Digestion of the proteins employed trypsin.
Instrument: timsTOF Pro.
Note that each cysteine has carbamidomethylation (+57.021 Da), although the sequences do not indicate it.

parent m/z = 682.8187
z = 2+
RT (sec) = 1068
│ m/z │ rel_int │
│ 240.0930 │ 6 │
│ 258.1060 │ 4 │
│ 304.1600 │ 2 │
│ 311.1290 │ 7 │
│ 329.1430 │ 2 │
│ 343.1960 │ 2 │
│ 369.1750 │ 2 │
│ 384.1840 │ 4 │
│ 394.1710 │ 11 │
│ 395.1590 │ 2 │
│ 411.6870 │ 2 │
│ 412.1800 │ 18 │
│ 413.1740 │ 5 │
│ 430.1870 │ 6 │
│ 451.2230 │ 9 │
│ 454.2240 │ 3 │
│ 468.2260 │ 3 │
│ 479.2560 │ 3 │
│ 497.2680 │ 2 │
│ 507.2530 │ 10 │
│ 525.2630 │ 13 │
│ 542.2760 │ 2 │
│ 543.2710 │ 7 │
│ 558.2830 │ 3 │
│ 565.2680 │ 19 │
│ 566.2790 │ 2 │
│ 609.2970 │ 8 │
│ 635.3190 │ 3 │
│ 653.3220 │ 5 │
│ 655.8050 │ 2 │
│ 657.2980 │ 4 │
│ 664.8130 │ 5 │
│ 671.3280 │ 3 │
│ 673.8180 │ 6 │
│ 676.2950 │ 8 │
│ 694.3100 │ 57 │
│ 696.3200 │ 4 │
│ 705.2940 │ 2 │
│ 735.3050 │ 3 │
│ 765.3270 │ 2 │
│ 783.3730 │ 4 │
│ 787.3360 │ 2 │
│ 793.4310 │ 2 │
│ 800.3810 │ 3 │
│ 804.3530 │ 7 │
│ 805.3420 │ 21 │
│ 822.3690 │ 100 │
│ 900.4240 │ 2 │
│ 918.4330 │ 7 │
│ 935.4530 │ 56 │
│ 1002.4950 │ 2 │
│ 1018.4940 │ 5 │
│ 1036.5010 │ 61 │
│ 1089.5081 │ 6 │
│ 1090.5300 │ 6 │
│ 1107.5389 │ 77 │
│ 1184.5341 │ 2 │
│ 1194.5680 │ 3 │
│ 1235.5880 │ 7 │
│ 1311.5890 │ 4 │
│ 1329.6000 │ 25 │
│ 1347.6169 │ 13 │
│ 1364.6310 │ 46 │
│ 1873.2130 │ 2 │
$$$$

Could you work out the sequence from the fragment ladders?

With a charge of 2+, the precursor at m/z 682.8187 amounts to 1363.623 Da as a neutral molecule.

y ladder, read from the C-terminal end, beginning with water plus a proton (19.018):
y2 304.1600: +285.1422 = possibly E + R, or V + W
y3 451.2230: +147.0630 = F
y4 565.2680: +114.0450 = N
y5 694.3100: +129.0420 = E
y6 822.3690: +128.0590 = Q
y7 935.4530: +113.0840 = L/I
y8 1036.5010: +101.0480 = T
y9 1107.5389: +71.0379 = A
y10 1235.5880: +128.0491 = Q
Difference between MH+ and the last y ion: 129.04 = E

The b-ion series, read from the N-terminus, with a start of 1.007 (one proton):
b2 258.1060: +257.0987 = possibly A + W, or C(+57.02) + P, or E + Q
b3 329.1430: +71.0370 = A
b4 430.1870: +101.0440 = T
b5 543.2710: +113.0840 = L/I
b6 671.3280: +128.0570 = Q
b7 800.3810: +129.0530 = E

Reading, N- to C-terminus: EQATLQENF[285.1422 Da] (unresolved stretches are given as masses). I and L are not distinguished.

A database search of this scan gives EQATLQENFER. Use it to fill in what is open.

285.1422 Da is ER, whose residues add up to 285.144.
Peptide mass: 1363.637 Da (calculated).

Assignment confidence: confident, 99%
Fragment matches: 304.1600: y2 | 451.2230: y3 | 565.2680: y4 | 694.3100: y5 | 822.3690: y6 | 411.6870: y6^2 | 935.4530: y7 | 468.2260: y7^2 | 1036.5010: y8 | 1107.5389: y9 | 1235.5880: y10 | 258.1060: b2 | 329.1430: b3 | 430.1870: b4 | 543.2710: b5 | 671.3280: b6 | 800.3810: b7 | 676.2950: y5-H2O | 804.3530: y6-H2O | 805.3420: y6-NH3 | 918.4330: y7-NH3 | 1018.4940: y8-H2O | 1089.5081: y9-H2O | 609.2970: y10-H2O^2 | 240.0930: b2-H2O | 311.1290: b3-H2O | 412.1800: b4-H2O | 525.2630: b5-H2O | 653.3220: b6-H2O | 673.8180: precursor-H2O^2 | 1364.6310: precursor | 343.1960: TLQ internal